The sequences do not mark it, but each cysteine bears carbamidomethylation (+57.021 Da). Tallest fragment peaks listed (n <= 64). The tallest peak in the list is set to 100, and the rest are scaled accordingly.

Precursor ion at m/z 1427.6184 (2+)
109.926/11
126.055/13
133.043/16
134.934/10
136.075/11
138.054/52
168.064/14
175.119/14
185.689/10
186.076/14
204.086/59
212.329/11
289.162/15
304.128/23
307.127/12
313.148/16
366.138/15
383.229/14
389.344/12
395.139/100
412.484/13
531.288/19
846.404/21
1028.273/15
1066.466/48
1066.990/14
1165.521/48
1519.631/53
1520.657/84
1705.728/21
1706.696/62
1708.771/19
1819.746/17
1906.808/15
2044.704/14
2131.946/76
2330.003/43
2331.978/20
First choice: YACMPTPQSLGEPTECWWEEINR
Probability: 90%
PTMs: only the fixed ones
Formula: C124H180N32O40S3
Precursor mass error: +0.9 ppm
Bonds covered: 6 of 22
Species: Homo sapiens
Annotation:
| m/z | ion |
|---|---|
| 133.043 | imm. C(cam) |
| 136.075 | imm. Y |
| 175.119 | y1 |
| 289.162 | y2 |
| 395.139 | b3 |
| 531.288 | y4 |
| 846.404 | y6 |
| 1705.728 | y13 |

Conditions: Origin (species): Homo sapiens. Sample conditions: fraction: 08. Fragmentation method: HCD.